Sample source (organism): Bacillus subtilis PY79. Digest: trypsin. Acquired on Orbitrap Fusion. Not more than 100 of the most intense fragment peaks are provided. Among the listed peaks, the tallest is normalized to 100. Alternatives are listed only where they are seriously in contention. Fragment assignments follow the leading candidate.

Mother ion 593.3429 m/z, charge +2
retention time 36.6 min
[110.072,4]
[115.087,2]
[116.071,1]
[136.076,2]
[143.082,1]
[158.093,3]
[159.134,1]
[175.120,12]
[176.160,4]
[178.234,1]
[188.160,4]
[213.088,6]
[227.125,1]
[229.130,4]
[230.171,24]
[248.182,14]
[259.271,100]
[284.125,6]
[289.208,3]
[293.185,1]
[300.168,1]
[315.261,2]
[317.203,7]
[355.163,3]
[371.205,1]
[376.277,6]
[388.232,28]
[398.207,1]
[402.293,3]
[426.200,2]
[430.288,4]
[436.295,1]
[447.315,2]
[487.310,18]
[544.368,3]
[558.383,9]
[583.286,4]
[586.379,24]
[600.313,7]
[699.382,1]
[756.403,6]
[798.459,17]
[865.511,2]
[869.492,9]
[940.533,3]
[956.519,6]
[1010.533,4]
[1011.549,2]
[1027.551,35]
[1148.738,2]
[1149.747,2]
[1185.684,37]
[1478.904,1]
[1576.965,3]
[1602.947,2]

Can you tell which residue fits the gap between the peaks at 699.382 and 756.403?
A gap of 57.021 fits glycine (G), residue mass 57.021.

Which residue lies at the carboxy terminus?
It is arginine (R).

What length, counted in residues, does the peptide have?
A total of 10 residues.

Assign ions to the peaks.
158.093 y1-NH3, 175.120 y1, 229.130 y2-NH3, 230.171 intact tag, 284.125 PDA internal, 289.208 a1, 300.168 y3-NH3, 317.203 b1, 355.163 PDAA internal, 371.205 y4-NH3, 388.232 y4, 402.293 a2, 426.200 PDAAA internal, 430.288 b2, 487.310 b3, 558.383 a4, 583.286 y6-NH3, 586.379 b4, 600.313 y6, 699.382 y7, 756.403 y8, 798.459 b6, 869.492 b7, 940.533 b8, 1185.684 prec

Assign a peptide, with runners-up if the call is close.
[+229.1629]-SLGVPDAAAR - secure, 99%

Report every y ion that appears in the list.
y1, y4, y6, y7 and y8.